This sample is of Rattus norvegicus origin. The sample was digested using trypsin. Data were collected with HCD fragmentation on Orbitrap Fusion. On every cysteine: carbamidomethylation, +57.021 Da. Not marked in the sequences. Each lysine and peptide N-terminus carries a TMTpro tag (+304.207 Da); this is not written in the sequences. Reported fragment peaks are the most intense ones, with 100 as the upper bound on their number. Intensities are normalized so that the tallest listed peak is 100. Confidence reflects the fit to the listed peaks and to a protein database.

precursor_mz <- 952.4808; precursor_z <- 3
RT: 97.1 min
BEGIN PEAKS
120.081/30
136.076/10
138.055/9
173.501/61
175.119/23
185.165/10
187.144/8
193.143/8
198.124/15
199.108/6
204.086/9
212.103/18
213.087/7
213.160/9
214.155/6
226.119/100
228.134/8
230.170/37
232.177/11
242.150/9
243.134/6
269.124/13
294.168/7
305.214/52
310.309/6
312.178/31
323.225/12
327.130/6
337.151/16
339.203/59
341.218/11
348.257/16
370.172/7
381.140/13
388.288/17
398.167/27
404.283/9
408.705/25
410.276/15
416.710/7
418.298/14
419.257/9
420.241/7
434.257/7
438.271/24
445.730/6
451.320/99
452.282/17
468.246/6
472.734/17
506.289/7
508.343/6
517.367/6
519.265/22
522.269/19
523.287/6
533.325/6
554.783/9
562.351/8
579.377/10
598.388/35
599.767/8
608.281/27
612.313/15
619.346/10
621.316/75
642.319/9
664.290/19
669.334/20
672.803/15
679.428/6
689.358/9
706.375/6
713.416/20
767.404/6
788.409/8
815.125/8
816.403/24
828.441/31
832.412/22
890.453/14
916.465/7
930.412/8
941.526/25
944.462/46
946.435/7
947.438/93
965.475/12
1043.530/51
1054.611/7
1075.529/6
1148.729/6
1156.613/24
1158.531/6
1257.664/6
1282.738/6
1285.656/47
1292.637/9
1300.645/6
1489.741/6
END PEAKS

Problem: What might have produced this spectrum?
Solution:
- NSDPNDPNGEMVVQLLDDFK - almost certain, 99%

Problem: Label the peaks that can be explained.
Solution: {"451.320": "y1", "598.388": "y2", "713.416": "y3", "828.441": "y4", "941.526": "y5", "1054.611": "y6", "419.257": "b1", "506.289": "b2", "621.316": "b3", "832.412": "b5", "947.438": "b6", "1158.531": "b8", "930.412": "b6-NH3", "269.124": "internal PNG", "327.130": "internal DPN", "341.218": "internal VQL", "398.167": "internal PNGE", "120.081": "F immonium", "305.214": "whole tag"}